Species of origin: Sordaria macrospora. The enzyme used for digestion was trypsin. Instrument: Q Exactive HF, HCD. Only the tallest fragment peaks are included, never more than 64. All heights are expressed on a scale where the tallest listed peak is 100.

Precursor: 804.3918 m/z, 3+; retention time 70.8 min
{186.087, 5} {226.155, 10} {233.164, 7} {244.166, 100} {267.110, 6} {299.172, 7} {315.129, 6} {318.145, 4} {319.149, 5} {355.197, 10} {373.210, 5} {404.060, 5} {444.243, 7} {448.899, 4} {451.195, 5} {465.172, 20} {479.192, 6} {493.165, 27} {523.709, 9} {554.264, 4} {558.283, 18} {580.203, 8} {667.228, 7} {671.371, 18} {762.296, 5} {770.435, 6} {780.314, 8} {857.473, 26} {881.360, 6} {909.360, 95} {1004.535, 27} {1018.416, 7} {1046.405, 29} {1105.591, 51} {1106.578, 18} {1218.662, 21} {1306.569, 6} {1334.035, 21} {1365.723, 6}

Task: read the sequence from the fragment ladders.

The precursor is at m/z 804.3918, its charge is 3+, and its neutral mass is 2410.154 Da.

y ladder as read from the C-terminus, with water plus a proton (19.018) as the base:
y2 244.166: +225.148 = a gap, perhaps K + P
y3 373.210: +129.044 = E
y4 444.243: +71.033 = A
y5 558.283: +114.040 = N
y6 671.371: +113.088 = L/I
y7 770.435: +99.064 = V
y8 857.473: +87.038 = S
y9 1004.535: +147.062 = F
y10 1105.591: +101.056 = T
y11 1218.662: +113.071 = L/I
y12 1365.723: +147.061 = F
What remains between the final y ion and the whole peptide (MH+)? 1045.44 = residues left unassigned

The b-ion series, read from the N-terminus, with a start of 1.007 (one proton):
b(n) 493.165: +492.158 = residues left unassigned
b(n) 580.203: +87.038 = S
b(n) 667.228: +87.025 = S
b(n) 780.314: +113.086 = L/I
b(n) 909.360: +129.046 = E
b(n) 1046.405: +137.045 = H
b(n) 1306.569: +260.164 = a gap, perhaps F + L/I

Result: [492.158]SSLEHFLTFSVLNAE[225.148], incomplete where a mass is shown. Mass does not tell L from I, so L stands for either.

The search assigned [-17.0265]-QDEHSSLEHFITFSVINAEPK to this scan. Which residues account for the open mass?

The gap of 492.158 is [-17.0265]-QDEH, calculated 492.160.
The gap of 225.148 is PK, calculated 225.148.
Calculated mass 2410.144 Da; observed 2410.154 Da.

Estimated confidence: confident, 99%
Peak labels: 244.166 y2 +PK | 373.210 y3 +E | 444.243 y4 +A | 558.283 y5 +N | 671.371 y6 +I | 770.435 y7 +V | 857.473 y8 +S | 1004.535 y9 +F | 1105.591 y10 +T | 1218.662 y11 +I | 1365.723 y12 +F | 493.165 b4 | 580.203 b5 +S | 667.228 b6 +S | 780.314 b7 +L | 909.360 b8 +E | 1046.405 b9 +H | 523.709 b9^2 | 1306.569 b11 +FI | 226.155 y2-H2O | 355.197 y3-H2O | 762.296 b7-H2O | 465.172 a4 | 881.360 a8 | 1018.416 a9 | 186.087 int NA | 267.110 int EH | 299.172 int INA | 315.129 int NAE